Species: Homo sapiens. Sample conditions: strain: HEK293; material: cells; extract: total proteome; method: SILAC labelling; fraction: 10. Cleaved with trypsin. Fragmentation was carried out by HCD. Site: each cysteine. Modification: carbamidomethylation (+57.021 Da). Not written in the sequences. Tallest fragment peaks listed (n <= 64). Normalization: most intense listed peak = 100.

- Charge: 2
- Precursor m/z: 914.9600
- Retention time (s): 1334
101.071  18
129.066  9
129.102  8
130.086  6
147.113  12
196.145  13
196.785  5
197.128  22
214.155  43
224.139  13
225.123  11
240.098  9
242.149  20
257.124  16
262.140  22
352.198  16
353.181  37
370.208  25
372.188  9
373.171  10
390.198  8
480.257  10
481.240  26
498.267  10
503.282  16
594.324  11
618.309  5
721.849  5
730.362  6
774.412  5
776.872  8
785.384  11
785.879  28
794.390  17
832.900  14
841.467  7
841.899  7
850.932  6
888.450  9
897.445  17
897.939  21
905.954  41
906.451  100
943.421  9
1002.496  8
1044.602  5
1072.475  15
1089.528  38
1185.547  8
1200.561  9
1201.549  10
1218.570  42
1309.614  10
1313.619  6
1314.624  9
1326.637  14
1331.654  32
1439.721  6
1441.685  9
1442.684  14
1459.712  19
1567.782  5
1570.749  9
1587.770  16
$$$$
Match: QIQQLESNNRDLQDK (confidence 0.99)
Calculated monoisotopic mass: 1827.9075 Da
From protein: Rho-associated protein kinase 2 (ROCK2, O75116)
Protein positions: 591-605
Stretches of unproven order: none
Fragment annotation:
m/z 147.113: y1+
m/z 262.140: y2+
m/z 390.198: y3+
m/z 503.282: y4+
m/z 618.309: y5+
m/z 774.412: y6+
m/z 888.450: y7+
m/z 1002.496: y8+
m/z 1089.528: y9+
m/z 1218.570: y10+
m/z 1331.654: y11+
m/z 1459.712: y12+
m/z 730.362: y12++
m/z 1587.770: y13+
m/z 794.390: y13++
m/z 850.932: y14++
m/z 242.149: b2+
m/z 370.208: b3+
m/z 498.267: b4+
m/z 1326.637: b11+
m/z 1439.721: b12+
m/z 1567.782: b13+
m/z 129.102: y1-H2O+
m/z 130.086: y1-NH3+
m/z 372.188: y3-H2O+
m/z 373.171: y3-NH3+
m/z 1200.561: y10-H2O+
m/z 1201.549: y10-NH3+
m/z 1314.624: y11-NH3+
m/z 1442.684: y12-NH3+
m/z 721.849: y12-NH3++
m/z 1570.749: y13-NH3+
m/z 785.384: y13-H2O++
m/z 785.879: y13-NH3++
m/z 224.139: b2-H2O+
m/z 225.123: b2-NH3+
m/z 352.198: b3-H2O+
m/z 353.181: b3-NH3+
m/z 480.257: b4-H2O+
m/z 481.240: b4-NH3+
m/z 594.324: b5-NH3+
m/z 1309.614: b11-NH3+
m/z 832.900: b14-H2O++
m/z 101.071: a1+
m/z 214.155: a2+
m/z 905.954: p-H2O++
m/z 906.451: p-NH3++
m/z 257.124: QQ internal